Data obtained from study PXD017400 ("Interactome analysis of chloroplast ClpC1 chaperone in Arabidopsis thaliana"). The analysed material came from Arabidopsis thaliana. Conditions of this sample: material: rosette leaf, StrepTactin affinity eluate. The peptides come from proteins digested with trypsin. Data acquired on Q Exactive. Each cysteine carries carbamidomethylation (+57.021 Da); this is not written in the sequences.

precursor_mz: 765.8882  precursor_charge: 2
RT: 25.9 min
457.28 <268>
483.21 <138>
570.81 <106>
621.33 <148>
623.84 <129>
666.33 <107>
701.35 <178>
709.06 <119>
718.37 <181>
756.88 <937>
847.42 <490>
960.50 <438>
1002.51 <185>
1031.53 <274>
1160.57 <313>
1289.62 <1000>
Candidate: QIEEALEQGSEAVK, probability 90%
Mods: none
Elemental formula: C64H107N17O26
Calculated mass: 1529.7573 Da
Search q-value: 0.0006
Measured neutral mass: 1529.762 Da
Explained peaks:
ion	m/z
b4-NH3	483.21
b6-H2O	666.33
y7-NH3	701.35
y7	718.37
precursor-H2O²⁺	756.88
y8	847.42
y9	960.50
y10	1031.53
y11	1160.57
y12	1289.62